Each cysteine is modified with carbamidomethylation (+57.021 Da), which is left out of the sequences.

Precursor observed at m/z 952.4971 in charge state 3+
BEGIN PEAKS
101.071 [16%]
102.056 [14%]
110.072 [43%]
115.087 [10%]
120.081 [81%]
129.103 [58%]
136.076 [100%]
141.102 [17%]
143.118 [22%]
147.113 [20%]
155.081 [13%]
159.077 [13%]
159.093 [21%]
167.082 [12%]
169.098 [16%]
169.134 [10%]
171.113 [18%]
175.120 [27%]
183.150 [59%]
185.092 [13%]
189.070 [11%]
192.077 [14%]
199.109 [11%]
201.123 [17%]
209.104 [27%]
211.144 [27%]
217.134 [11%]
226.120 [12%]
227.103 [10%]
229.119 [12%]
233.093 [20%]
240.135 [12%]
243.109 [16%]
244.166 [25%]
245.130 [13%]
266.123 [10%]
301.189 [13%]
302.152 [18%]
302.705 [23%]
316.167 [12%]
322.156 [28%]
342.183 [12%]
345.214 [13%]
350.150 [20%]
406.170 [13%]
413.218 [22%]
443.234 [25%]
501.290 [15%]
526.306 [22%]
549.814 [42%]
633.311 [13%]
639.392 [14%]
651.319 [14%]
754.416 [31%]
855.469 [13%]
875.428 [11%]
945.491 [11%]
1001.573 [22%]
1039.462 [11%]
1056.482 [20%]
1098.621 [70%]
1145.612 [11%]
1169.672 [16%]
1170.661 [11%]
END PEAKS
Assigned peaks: 147.113 is y1+ +K | 244.166 is y2+ +P | 345.214 is y3+ +T | 1001.573 is y9+ | 501.290 is y9++ | 1098.621 is y10+ +P | 549.814 is y10++ | 350.150 is b2+ +WY | 651.319 is b5+ +TTV | 1056.482 is b8+ +YNQ | 129.103 is y1-H2O+ | 633.311 is b5-H2O+ | 1039.462 is b8-NH3+ | 322.156 is a2+ | 316.167 is int PFA | 342.183 is int PPF | 406.170 is int YNQ | 413.218 is int APPF | 526.306 is int PPFAL | 639.392 is int PPFALL | 101.071 is immonium Q | 120.081 is immonium F | 136.076 is immonium Y | 159.093 is immonium W
Ranked matches:
  WYTTVYNQPIYSAVAPPFALLDTPK (prob. 90%)
Elemental formula: C138H199N29O37
Calculated monoisotopic mass: 2854.4582 Da
Precursor mass error: +4.0 ppm
Share of listed intensity explained: 50%
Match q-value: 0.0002
Protein match: Elongation factor 1-gamma (NCU03826, Q7S7R7)
Organism: Neurospora crassa
Observed mass: 2854.469 Da
Order taken from the database: W1-Y2, T3-V5, Y6-Q8, P9-A15, P17-D22

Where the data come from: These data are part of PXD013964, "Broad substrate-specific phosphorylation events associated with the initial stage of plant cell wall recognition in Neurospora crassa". The sample was sourced from Neurospora crassa. Recorded for this sample: strain: FGSC 2489; genotype: wild type; medium: Vogel's salts, pre-grown on 2% sucrose; treatment: glucomannodextrins; dose: 2 mM; time: 2 minute; extract: IMAC phosphopeptide enrichment. Proteins were digested with trypsin. The mass spectrometer was Q Exactive.